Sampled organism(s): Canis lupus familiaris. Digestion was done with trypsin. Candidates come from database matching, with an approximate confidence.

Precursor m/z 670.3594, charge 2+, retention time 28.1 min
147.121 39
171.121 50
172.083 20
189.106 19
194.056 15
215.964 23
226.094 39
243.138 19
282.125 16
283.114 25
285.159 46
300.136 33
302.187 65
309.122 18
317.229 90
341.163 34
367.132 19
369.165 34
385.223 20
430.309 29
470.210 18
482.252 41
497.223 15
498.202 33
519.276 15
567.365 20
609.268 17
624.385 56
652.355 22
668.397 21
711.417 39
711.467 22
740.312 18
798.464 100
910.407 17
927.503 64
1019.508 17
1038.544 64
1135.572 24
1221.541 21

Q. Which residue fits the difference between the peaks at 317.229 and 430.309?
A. A residue mass of 113.084, that of leucine or isoleucine (L/I), matches the observed gap of 113.080.

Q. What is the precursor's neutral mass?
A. Multiplying (m/z − 1.00728) by 2 gives a neutral mass of 1338.704 Da.

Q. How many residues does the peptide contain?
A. The peptide is 13 residues long.

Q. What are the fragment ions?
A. 171.12 (b2), 282.13 (SGH internal), 285.16 (b3), 300.14 (GNQ internal), 317.23 (y3), 430.31 (y4), 519.28 (y10-H2O++), 567.37 (y5), 624.39 (y6), 711.42 (y7), 798.46 (y8), 910.41 (b9), 927.50 (y9), 1038.54 (y10-NH3)

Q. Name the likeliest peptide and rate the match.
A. LGNQESSGHIGLK [confident, 99%]